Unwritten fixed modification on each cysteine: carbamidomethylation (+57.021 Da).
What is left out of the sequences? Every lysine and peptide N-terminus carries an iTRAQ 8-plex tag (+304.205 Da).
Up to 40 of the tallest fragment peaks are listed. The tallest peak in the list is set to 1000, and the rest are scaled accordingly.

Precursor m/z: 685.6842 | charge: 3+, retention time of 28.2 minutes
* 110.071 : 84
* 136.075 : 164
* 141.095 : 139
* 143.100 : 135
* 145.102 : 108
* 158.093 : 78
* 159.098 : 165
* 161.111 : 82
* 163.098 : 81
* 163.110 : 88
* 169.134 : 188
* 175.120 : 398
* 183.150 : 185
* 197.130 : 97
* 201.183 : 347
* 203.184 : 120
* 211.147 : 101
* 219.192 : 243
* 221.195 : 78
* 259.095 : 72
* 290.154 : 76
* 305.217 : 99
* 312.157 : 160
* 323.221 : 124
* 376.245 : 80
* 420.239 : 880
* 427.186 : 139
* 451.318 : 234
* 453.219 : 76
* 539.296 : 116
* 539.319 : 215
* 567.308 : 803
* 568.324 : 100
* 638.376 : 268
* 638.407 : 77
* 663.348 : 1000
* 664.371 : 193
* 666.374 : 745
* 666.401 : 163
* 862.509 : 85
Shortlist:
#1 DFVPVDDNSVPLYDR [90%]
Modified residues: only the fixed ones | Explained intensity: 61% | Cleavages seen: 6 of 14 | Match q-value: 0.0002 | Precursor neutral mass: 2054.031 Da | Order not fixed by the main ion series: P4-V5, D6-V10, P11-D14
Fragment matches:
* 110.071 : 84 ?
* 136.075 : 164 Imm-Y
* 141.095 : 139 ?
* 143.100 : 135 ?
* 145.102 : 108 ?
* 158.093 : 78 y1-NH3
* 159.098 : 165 ?
* 161.111 : 82 ?
* 163.098 : 81 ?
* 163.110 : 88 ?
* 169.134 : 188 internal VP-CO
* 175.120 : 398 y1
* 183.150 : 185 ?
* 197.130 : 97 internal VP
* 201.183 : 347 ?
* 203.184 : 120 ?
* 211.147 : 101 ?
* 219.192 : 243 ?
* 221.195 : 78 ?
* 259.095 : 72 ?
* 290.154 : 76 ?
* 305.217 : 99 ?
* 312.157 : 160 internal PVD
* 323.221 : 124 ?
* 376.245 : 80 ?
* 420.239 : 880 b1
* 427.186 : 139 internal PVDD
* 451.318 : 234 ?
* 453.219 : 76 ?
* 539.296 : 116 ?
* 539.319 : 215 a2
* 567.308 : 803 b2
* 568.324 : 100 ?
* 638.376 : 268 a3
* 638.407 : 77 ?
* 663.348 : 1000 y5
* 664.371 : 193 ?
* 666.374 : 745 b3
* 666.401 : 163 ?
* 862.509 : 85 b5

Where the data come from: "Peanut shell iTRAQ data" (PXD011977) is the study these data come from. This one is from Arachis hypogaea. Sample details: run type: fraction series; material: shell; extract: high-pH reversed-phase peptide fraction; itraq channels: mixed treatment conditions. The proteins underwent trypsin digestion. Mass spectrometer: TripleTOF 5600.